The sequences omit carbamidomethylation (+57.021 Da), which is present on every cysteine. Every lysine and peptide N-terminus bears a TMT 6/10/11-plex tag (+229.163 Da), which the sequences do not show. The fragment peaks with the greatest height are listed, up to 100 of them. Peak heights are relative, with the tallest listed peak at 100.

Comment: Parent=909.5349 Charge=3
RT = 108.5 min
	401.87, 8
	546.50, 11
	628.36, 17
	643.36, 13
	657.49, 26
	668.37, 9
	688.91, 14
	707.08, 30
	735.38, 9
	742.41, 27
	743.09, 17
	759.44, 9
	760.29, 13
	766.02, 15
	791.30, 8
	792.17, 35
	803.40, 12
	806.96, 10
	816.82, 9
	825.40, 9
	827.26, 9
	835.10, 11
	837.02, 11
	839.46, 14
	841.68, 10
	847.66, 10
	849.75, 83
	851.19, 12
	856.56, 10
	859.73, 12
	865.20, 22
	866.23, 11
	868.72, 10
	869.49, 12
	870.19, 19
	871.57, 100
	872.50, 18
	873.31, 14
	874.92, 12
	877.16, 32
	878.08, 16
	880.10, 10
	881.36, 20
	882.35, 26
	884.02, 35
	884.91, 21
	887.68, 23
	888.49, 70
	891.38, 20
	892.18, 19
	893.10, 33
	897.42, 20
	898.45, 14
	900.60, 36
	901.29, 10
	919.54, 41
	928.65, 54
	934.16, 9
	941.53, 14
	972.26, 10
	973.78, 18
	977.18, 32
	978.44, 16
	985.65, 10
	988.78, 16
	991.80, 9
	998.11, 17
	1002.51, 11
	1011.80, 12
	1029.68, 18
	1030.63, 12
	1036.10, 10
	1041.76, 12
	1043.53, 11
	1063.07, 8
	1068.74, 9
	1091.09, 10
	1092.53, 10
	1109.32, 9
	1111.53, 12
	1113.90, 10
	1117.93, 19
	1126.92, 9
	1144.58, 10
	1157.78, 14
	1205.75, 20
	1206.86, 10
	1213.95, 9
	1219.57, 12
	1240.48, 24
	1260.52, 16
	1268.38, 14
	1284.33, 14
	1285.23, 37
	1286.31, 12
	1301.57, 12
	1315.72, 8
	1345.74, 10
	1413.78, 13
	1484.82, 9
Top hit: SPSSKPSLAVAVDSAPEVAVK [confident, 99%]
Modifications: only the fixed ones | Calculated monoisotopic mass: 2725.5834 Da | Mass error: -0.2 ppm | Share of listed intensity explained: 35% | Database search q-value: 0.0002 | Source protein: Pre-mRNA-processing factor 17 (CDC40, O60508) | Protein positions: 43-63 | Organism: Homo sapiens | Neutral mass: 2725.583 Da | Order not fixed by the main ion series: P2-S3, S4-L8, V20-K21
Interpreted peaks: 546.50 = y3; 707.08 = b10^2+; 742.41 = b11^2+; 792.17 = b12^2+; 849.75 = b13^2+; 871.57 = y6; 872.50 = y6 isotope; 884.02 = b14-18^2+; 893.10 = b14^2+; 919.54 = b15-18^2+; 928.65 = b15^2+; 977.18 = b16^2+; 1029.68 = y8; 1030.63 = y8 isotope; 1041.76 = b17^2+; 1091.09 = b18^2+; 1113.90 = y18^2+; 1126.92 = b19^2+; 1144.58 = y9; 1205.75 = y20^2+; 1413.78 = y12; 1484.82 = y13

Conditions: The sample material stems from Homo sapiens. Proteolysis was carried out with trypsin. Spectra were recorded on Orbitrap Fusion Lumos using CID fragmentation. Fragments were measured at unit resolution, so match them within 0.5 m/z.